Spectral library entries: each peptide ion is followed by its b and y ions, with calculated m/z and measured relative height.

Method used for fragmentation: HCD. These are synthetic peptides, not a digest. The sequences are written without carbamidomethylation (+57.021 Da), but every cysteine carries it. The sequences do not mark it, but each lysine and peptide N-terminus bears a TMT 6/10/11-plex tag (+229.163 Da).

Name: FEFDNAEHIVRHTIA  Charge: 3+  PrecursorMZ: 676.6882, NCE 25
203.139 Th / 12 (y2)
473.783 Th / 61 (y8^2)
538.304 Th / 22 (y9^2)
597.347 Th / 26 (y5)
610.283 Th / 100 (b8^2)
630.844 Th / 71 (y11^2)
653.350 Th / 27 (b3)
666.825 Th / 59 (b9^2)
696.415 Th / 61 (y6)
768.377 Th / 45 (b4)
794.409 Th / 20 (b11^2)
809.499 Th / 27 (y7)
862.939 Th / 18 (b12^2)
913.463 Th / 16 (b13^2)
946.558 Th / 20 (y8)
953.457 Th / 16 (b6)
1082.499 Th / 39 (b7)

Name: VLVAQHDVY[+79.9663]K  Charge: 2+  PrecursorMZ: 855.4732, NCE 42
329.239 Th / 100 (b1)
376.276 Th / 28 (y1)
439.276 Th / 1 (b6^2)
442.323 Th / 98 (b2)
485.733 Th / 5 (y5^2)
496.790 Th / 6 (b7^2)
541.391 Th / 57 (b3)
612.428 Th / 34 (b4)
619.305 Th / 22 (y2)
718.374 Th / 25 (y3)
740.487 Th / 24 (b5)
833.401 Th / 17 (y4)
877.546 Th / 5 (b6)
970.460 Th / 12 (y5)
992.573 Th / 18 (b7)
1091.641 Th / 3 (b8)
1169.555 Th / 5 (y7)
1268.624 Th / 2 (y8)

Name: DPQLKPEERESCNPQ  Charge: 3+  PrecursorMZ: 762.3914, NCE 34
147.076 Th / 3 (y1)
244.129 Th / 31 (y2)
345.197 Th / 100 (b1)
358.172 Th / 2 (y3)
442.250 Th / 2 (b2)
520.829 Th / 47 (b5^2)
570.308 Th / 8 (b3)
633.877 Th / 11 (b7^2)
683.393 Th / 7 (b4)
698.398 Th / 7 (b8^2)
801.891 Th / 3 (y11^2)
858.433 Th / 2 (y12^2)
890.378 Th / 4 (y7)
964.501 Th / 2 (b12^2)
970.989 Th / 44 (y14^2)
1019.421 Th / 6 (y8)
1021.523 Th / 13 (b13^2)
1040.651 Th / 2 (b5)
1245.516 Th / 16 (y10)

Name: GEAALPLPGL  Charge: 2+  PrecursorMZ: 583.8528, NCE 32
189.123 Th / 2 (y2)
286.176 Th / 100 (y3)
399.260 Th / 1 (y4)
416.234 Th / 2 (b2)
487.271 Th / 4 (b3)
496.313 Th / 2 (y5)
558.308 Th / 21 (b4)
671.393 Th / 60 (b5)
768.445 Th / 13 (b6)
880.514 Th / 2 (y9)
881.529 Th / 53 (b7)

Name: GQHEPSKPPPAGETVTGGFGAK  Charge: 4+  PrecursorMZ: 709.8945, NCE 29
276.658 Th / 3 (b3^2)
326.205 Th / 3 (y4^2)
341.180 Th / 10 (b4^2)
376.276 Th / 23 (y1)
415.250 Th / 3 (b2)
433.750 Th / 2 (y7^2)
440.587 Th / 2 (b8^3)
447.313 Th / 17 (y2)
472.938 Th / 2 (b9^3)
504.334 Th / 61 (y3)
528.968 Th / 3 (b11^3)
547.975 Th / 1 (b12^3)
552.309 Th / 5 (b3)
590.990 Th / 8 (b13^3)
611.851 Th / 50 (b7^2)
624.672 Th / 14 (b14^3)
651.403 Th / 14 (y4)
657.695 Th / 2 (b15^3)
660.377 Th / 5 (b8^2)
681.352 Th / 14 (b4)
691.377 Th / 4 (b16^3)
708.424 Th / 19 (y5)
708.904 Th / 1 (b9^2)
710.385 Th / 100 (b17^3)
710.885 Th / 50 (y13^2)
729.392 Th / 4 (b18^3)
765.446 Th / 34 (y6)
778.405 Th / 1 (b5)
792.949 Th / 4 (b11^2)
807.938 Th / 1 (y15^2)
821.459 Th / 3 (b12^2)
866.493 Th / 31 (y7)
885.981 Th / 12 (b13^2)
936.504 Th / 14 (b14^2)
965.562 Th / 3 (y8)
986.039 Th / 6 (b15^2)
1036.562 Th / 1 (b16^2)
1065.073 Th / 1 (b17^2)
1093.584 Th / 3 (b18^2)
1222.694 Th / 6 (b7)

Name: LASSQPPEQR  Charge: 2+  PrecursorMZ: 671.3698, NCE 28
175.119 Th / 21 (y1)
303.178 Th / 100 (y2)
343.254 Th / 38 (b1)
414.291 Th / 23 (b2)
501.323 Th / 11 (b3)
588.355 Th / 9 (b4)
626.326 Th / 50 (y5)
716.414 Th / 79 (b5)
754.384 Th / 8 (y6)
841.416 Th / 9 (y7)
928.448 Th / 23 (y8)
999.485 Th / 29 (y9)
1039.562 Th / 43 (b8)
1167.621 Th / 10 (b9)

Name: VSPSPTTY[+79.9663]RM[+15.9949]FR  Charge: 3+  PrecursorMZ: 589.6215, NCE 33
175.119 Th / 34 (y1)
313.166 Th / 4 (y4^2)
322.187 Th / 22 (y2)
329.239 Th / 27 (b1)
416.271 Th / 40 (b2)
434.680 Th / 3 (y5^2)
469.223 Th / 4 (y3)
485.204 Th / 5 (y6^2)
513.323 Th / 1 (b3)
600.355 Th / 100 (b4)
649.821 Th / 14 (b9^2)
676.297 Th / 11 (y10^2)
719.813 Th / 12 (y11^2)
723.339 Th / 4 (b10^2)
796.873 Th / 10 (b11^2)
798.456 Th / 4 (b6)
868.354 Th / 2 (y5)
969.401 Th / 1 (y6)
1070.449 Th / 1 (y7)

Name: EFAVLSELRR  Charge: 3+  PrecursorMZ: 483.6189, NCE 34
166.114 Th / 1 (y2^2)
175.119 Th / 61 (y1)
222.656 Th / 71 (y3^2)
287.177 Th / 6 (y4^2)
330.693 Th / 14 (y5^2)
331.220 Th / 5 (y2)
359.213 Th / 13 (b1)
387.235 Th / 20 (y6^2)
436.769 Th / 6 (y7^2)
444.304 Th / 10 (y3)
472.288 Th / 7 (y8^2)
506.281 Th / 29 (b2)
545.822 Th / 21 (y9^2)
573.347 Th / 6 (y4)
577.318 Th / 100 (b3)
637.869 Th / 43 (b9^2)
660.379 Th / 25 (y5)
676.387 Th / 83 (b4)
773.463 Th / 9 (y6)
789.471 Th / 10 (b5)
872.531 Th / 1 (y7)
876.503 Th / 4 (b6)
1005.545 Th / 6 (b7)
1118.630 Th / 1 (b8)

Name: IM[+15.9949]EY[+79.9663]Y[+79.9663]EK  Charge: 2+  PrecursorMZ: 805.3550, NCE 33
343.254 Th / 100 (b1)
376.276 Th / 47 (y1)
490.290 Th / 15 (b2)
505.318 Th / 7 (y2)
619.332 Th / 8 (b3)
634.231 Th / 4 (y6^2)
748.348 Th / 6 (y3)
862.362 Th / 3 (b4)
991.378 Th / 11 (y4)
1120.420 Th / 2 (y5)
1234.434 Th / 8 (b6)
1267.456 Th / 11 (y6)

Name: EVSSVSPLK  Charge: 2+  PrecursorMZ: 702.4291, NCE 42
359.213 Th / 100 (b1)
376.276 Th / 65 (y1)
458.281 Th / 30 (b2)
489.360 Th / 7 (y2)
545.313 Th / 25 (b3)
586.413 Th / 50 (y3)
632.345 Th / 36 (b4)
673.445 Th / 30 (y4)
731.414 Th / 17 (b5)
772.513 Th / 4 (y5)
818.446 Th / 20 (b6)
859.545 Th / 5 (y6)
946.577 Th / 7 (y7)
1028.583 Th / 2 (b8)
1045.646 Th / 4 (y8)

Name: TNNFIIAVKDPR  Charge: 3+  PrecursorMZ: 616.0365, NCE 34
175.119 Th / 5 (y1)
272.172 Th / 86 (y2)
559.304 Th / 2 (b3)
706.372 Th / 2 (b4)
730.456 Th / 2 (b9^2)
787.969 Th / 100 (b10^2)
819.456 Th / 2 (b5)

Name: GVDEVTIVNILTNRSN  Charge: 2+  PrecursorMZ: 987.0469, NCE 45
133.061 Th / 2 (y1)
220.093 Th / 3 (y2)
287.192 Th / 55 (b1)
376.194 Th / 7 (y3)
386.260 Th / 19 (b2)
490.237 Th / 4 (y4)
501.287 Th / 100 (b3)
591.284 Th / 2 (y5)
630.330 Th / 66 (b4)
704.369 Th / 4 (y6)
729.398 Th / 34 (b5)
817.453 Th / 3 (y7)
830.446 Th / 44 (b6)
943.530 Th / 16 (b7)
1030.564 Th / 2 (y9)
1042.598 Th / 8 (b8)
1156.641 Th / 6 (b9)
1244.696 Th / 2 (y11)

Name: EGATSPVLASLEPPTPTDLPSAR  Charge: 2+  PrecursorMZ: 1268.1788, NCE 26
543.325 Th / 67 (y5)
675.351 Th / 17 (b5)
1055.593 Th / 17 (b9)
1151.605 Th / 100 (y11)
1384.752 Th / 67 (b12)